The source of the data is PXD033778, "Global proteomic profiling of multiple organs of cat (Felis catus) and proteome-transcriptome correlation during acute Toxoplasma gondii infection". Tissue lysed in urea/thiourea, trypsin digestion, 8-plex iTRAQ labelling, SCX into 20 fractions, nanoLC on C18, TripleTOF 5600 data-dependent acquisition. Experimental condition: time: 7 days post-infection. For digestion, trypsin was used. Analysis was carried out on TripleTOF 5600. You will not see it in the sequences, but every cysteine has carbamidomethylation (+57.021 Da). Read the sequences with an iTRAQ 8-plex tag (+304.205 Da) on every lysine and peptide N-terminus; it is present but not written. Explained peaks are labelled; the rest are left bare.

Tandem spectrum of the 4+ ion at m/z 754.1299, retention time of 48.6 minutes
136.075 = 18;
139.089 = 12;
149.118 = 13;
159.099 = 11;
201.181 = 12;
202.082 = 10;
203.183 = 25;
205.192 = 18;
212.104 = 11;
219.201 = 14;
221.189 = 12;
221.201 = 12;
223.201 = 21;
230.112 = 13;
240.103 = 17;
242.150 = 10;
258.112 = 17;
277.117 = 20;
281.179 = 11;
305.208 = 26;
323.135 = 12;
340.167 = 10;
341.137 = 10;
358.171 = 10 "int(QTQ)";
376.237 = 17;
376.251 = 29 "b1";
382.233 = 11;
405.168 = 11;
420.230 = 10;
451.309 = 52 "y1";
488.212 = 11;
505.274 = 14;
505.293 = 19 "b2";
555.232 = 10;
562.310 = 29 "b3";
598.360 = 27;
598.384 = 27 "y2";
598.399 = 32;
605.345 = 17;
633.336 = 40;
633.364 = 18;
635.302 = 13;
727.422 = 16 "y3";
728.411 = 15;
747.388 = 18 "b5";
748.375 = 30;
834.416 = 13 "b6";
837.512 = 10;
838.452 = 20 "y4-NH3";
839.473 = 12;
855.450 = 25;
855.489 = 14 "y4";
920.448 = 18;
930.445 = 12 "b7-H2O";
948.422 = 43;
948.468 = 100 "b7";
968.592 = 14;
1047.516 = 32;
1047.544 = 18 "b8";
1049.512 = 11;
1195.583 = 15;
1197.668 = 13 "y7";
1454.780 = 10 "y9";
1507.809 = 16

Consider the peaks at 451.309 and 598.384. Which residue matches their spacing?
They sit 147.075 apart, and that matches phenylalanine (F) (residue mass 147.068).

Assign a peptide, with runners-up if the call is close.
AEGANSNVFSMFEQTQIQEFK, probability 99%

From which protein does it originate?
Myosin light chain 2 (A0ABI7XUC6), residues 10 to 30; it is shared, with other genes numbering 2.

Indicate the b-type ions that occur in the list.
b1, b2, b3, b5, b6, b7 and b8.

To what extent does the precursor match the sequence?
Theoretical m/z 754.1351; mass error -6.9 ppm.

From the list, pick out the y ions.
y1, y2, y3, y4, y7 and y9.